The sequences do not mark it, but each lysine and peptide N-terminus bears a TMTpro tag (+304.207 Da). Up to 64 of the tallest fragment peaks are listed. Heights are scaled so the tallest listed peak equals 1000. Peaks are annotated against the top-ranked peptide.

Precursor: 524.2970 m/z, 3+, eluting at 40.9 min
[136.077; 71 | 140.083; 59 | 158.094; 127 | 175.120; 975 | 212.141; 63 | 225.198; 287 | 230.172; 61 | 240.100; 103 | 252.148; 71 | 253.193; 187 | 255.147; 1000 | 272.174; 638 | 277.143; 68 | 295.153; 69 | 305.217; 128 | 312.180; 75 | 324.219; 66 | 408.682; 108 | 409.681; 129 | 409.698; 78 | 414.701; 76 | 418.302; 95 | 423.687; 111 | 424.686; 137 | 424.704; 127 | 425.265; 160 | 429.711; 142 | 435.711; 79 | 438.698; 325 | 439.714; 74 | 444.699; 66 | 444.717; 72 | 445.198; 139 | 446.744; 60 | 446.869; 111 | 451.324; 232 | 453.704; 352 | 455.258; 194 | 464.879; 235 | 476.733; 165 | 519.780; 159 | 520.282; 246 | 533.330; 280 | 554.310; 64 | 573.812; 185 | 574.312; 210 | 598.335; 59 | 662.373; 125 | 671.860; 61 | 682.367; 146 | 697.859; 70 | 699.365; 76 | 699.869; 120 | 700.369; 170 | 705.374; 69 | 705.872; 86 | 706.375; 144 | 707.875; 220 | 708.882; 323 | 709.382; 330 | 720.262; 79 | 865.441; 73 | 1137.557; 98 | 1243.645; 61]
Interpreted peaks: {"y1 +R": 175.120, "y2 +H": 312.180, "y3 +L": 425.265, "y4 +E": 554.310, "y5 +Q": 682.367, "y7^2 +AR": 455.258, "y8^2 +E": 519.780, "b1 +I": 418.302, "b2 +D": 533.330, "b3 +E": 662.373, "b7^2": 573.812, "y1-17": 158.094, "y2-17": 295.153, "y7-17^2": 446.744, "tag ion": 305.217, "b7^2 iso1": 574.312}
Proposed peptide: IDEARQELHR
Confidence in the match: confident, 99%
Theoretical neutral mass: 1569.8548 Da
Mass error: +9.1 ppm
Intensity explained: 28%
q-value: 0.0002
Protein: ADP-ribosylation factor 6 (Arf6, P62331)
Protein's organism: Mus musculus
Stretches of unproven order: A4-R5

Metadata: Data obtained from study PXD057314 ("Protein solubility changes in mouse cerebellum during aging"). The sample derives from Mus musculus. Recorded for this sample: run type: fraction series; material: cerebellum; fraction: 42. The digest was prepared with trypsin. Acquired on Orbitrap Exploris 480 with HCD.